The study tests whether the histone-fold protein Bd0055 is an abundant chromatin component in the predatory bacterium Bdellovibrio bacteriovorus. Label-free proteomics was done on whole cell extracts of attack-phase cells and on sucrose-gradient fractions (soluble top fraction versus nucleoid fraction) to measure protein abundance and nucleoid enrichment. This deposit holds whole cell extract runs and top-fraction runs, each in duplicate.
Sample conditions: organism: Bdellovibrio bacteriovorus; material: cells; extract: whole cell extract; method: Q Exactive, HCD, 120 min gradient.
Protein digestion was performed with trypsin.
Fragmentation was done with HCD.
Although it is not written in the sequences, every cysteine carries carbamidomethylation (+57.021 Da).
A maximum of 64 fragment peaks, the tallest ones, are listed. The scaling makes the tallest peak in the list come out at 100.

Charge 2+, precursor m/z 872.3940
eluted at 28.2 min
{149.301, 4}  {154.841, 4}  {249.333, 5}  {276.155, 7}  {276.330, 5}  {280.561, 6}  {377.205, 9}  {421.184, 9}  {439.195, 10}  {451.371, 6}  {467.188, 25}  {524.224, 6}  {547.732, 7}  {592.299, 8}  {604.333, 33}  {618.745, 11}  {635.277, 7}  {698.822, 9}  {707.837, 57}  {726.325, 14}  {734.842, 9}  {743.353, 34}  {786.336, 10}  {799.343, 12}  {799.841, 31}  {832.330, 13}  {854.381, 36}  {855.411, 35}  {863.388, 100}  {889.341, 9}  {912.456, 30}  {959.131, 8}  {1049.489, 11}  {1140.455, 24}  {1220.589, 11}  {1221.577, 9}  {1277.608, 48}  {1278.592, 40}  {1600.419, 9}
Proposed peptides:
* EEAHGGGGHGGGHGGLTEK | 99%
Formula: C70H106N26O27
Calculated mass: 1742.7721 Da
Error: +0.8 ppm
Share of listed intensity explained: 62%
Bond coverage: 10 of 18
Observed mass: 1742.773 Da
Peak labels:
{149.301, 4}(?)  {154.841, 4}(?)  {249.333, 5}(?)  {276.155, 7}(y2)  {276.330, 5}(?)  {280.561, 6}(?)  {377.205, 9}(y3)  {421.184, 9}(?)  {439.195, 10}(a4)  {451.371, 6}(?)  {467.188, 25}(b4)  {524.224, 6}(?)  {547.732, 7}(?)  {592.299, 8}(?)  {604.333, 33}(y6)  {618.745, 11}(b15-H2O 2+)  {635.277, 7}(?)  {698.822, 9}(y16-H2O 2+)  {707.837, 57}(y16 2+)  {726.325, 14}(?)  {734.842, 9}(y17-NH3 2+)  {743.353, 34}(y17 2+)  {786.336, 10}(?)  {799.343, 12}(b18 2+)  {799.841, 31}(?)  {832.330, 13}(b9)  {854.381, 36}(?)  {855.411, 35}(?)  {863.388, 100}(parent-H2O 2+)  {889.341, 9}(b10)  {912.456, 30}(y10)  {959.131, 8}(?)  {1049.489, 11}(?)  {1140.455, 24}(b13)  {1220.589, 11}(y14)  {1221.577, 9}(?)  {1277.608, 48}(y15)  {1278.592, 40}(?)  {1600.419, 9}(?)